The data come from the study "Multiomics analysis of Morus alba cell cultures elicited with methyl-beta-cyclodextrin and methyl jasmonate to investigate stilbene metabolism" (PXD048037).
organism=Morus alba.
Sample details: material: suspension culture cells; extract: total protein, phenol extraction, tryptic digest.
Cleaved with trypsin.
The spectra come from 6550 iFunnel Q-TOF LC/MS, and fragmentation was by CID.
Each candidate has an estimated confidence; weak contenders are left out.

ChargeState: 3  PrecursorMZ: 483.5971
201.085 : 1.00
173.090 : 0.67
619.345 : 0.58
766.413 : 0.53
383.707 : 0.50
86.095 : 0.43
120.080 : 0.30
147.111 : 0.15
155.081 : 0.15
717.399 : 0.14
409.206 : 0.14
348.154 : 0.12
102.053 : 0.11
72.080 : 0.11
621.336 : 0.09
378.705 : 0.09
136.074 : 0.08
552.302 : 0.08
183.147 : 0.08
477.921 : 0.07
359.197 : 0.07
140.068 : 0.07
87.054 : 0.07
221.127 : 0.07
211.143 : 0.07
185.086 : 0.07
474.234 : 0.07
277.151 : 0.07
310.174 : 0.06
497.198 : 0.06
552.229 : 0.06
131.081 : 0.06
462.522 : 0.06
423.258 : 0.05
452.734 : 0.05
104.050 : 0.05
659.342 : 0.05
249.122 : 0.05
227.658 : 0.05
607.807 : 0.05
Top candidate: LEHLQYLELYK
Reliability: 0.99
Modified residues: none; Formula: C69H105N15O19; Precursor error: -1.1 ppm; Matched intensity: 18%; Bonds covered: 5 of 10; Protein: Uncharacterized protein (L484_022519, W9R523); Observed mass: 1447.769 Da; Residues whose order the peaks leave open: L1-Q5, Y6-L7
Ion assignments:
201.085 : 1.00 (unknown)
173.090 : 0.67 (unknown)
619.345 : 0.58 (unknown)
766.413 : 0.53 (unknown)
383.707 : 0.50 (unknown)
86.095 : 0.43 (immonium L/I)
120.080 : 0.30 (unknown)
147.111 : 0.15 (y1+)
155.081 : 0.15 (unknown)
717.399 : 0.14 (unknown)
409.206 : 0.14 (unknown)
348.154 : 0.12 (unknown)
102.053 : 0.11 (immonium E)
72.080 : 0.11 (unknown)
621.336 : 0.09 (b5+)
378.705 : 0.09 (unknown)
136.074 : 0.08 (immonium Y)
552.302 : 0.08 (y4+)
183.147 : 0.08 (unknown)
477.921 : 0.07 (precursor-NH3+++)
359.197 : 0.07 (unknown)
140.068 : 0.07 (unknown)
87.054 : 0.07 (unknown)
221.127 : 0.07 (unknown)
211.143 : 0.07 (unknown)
185.086 : 0.07 (unknown)
474.234 : 0.07 (unknown)
277.151 : 0.07 (unknown)
310.174 : 0.06 (y2+)
497.198 : 0.06 (unknown)
552.229 : 0.06 (unknown)
131.081 : 0.06 (unknown)
462.522 : 0.06 (unknown)
423.258 : 0.05 (y3+)
452.734 : 0.05 (unknown)
104.050 : 0.05 (unknown)
659.342 : 0.05 (y10-H2O++)
249.122 : 0.05 (unknown)
227.658 : 0.05 (unknown)
607.807 : 0.05 (unknown)
Further peaks fit a co-eluting peptide: AEFPIFDK, charge 2, m/z 483.75; its peaks: b2+ 201.09, b3+ 348.15, y3+ 409.21, y5+ 619.35, y6+ 766.41